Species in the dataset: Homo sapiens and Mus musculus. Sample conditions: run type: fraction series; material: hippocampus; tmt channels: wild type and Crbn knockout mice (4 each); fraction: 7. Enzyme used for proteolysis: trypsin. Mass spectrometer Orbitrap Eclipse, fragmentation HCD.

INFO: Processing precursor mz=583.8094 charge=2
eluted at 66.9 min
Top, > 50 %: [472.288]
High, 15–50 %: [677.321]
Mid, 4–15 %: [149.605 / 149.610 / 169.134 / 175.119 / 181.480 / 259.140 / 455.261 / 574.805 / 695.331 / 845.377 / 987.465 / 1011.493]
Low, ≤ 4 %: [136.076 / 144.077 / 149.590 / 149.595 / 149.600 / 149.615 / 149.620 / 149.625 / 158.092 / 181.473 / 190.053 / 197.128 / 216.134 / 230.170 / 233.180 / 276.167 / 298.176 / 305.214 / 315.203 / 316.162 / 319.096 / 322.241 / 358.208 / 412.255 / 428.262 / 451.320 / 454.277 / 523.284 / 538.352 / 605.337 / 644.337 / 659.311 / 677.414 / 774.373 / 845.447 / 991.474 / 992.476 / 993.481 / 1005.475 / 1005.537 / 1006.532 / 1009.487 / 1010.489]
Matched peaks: y1 175.12, y2 276.17, y4 472.29, y6 644.34, b1 523.28, b3 695.33, y1-NH3 158.09, y2-NH3 259.14, y3-NH3 358.21, y4-H2O 454.28, y4-NH3 455.26, b3-H2O 677.32, b4-H2O 774.37, precursor-H2O++ 574.81, PV-CO internal 169.13, PV internal 197.13, PVT internal 298.18, whole tag 305.21
Candidate: [TMTpro]-W[Dioxidation]GDPVTR, probable
Molecular formula: C45[13C]7H80N12[15N]2O16; Theoretical neutral mass: 1165.6052 Da; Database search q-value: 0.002; Order not shown by the fragments: G2-D3, P4-V5